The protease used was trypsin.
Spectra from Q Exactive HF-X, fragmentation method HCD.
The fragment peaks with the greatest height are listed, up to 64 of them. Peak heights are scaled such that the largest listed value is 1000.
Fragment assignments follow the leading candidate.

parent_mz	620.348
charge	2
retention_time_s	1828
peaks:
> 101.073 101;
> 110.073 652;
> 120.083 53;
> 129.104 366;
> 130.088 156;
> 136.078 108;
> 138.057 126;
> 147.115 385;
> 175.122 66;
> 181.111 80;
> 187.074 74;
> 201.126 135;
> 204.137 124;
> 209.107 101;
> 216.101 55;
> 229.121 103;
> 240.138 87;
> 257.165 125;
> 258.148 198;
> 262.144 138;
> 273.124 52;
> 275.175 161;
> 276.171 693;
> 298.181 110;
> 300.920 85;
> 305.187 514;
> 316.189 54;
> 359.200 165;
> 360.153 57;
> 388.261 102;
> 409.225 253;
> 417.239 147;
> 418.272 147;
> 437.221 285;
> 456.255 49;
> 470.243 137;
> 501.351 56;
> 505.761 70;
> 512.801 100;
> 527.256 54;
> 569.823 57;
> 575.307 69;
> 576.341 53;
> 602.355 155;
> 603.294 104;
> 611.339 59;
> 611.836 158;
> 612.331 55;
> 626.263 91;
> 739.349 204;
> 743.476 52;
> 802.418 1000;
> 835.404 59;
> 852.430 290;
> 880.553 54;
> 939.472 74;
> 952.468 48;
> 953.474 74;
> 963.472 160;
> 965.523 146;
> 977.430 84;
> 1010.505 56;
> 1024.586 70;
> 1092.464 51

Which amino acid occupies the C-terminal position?
K, lysine.

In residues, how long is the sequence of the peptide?
11 residues.

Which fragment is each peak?
Q immonium 101.073, H immonium 110.073, y1-H2O 129.104, y1-NH3 130.088, y1 147.115, b2 216.101, y2-H2O 257.165, y2-NH3 258.148, b3 273.124, y2 275.175, b4 360.153, y3 388.261, y4 501.351, y9 2+ 512.801, y10 2+ 569.823, prec-H2O 2+ 611.339, prec-NH3 2+ 611.836, b6 626.263, b7 739.349, y6 743.476, b8-NH3 835.404, b8 852.430, b9 965.523, y9 1024.586

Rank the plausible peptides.
1) TNGSHEIIIQK | 99%

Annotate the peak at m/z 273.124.
m/z 273.124 is due to b3, that is, the first 3 residues (TNG), charge 1+.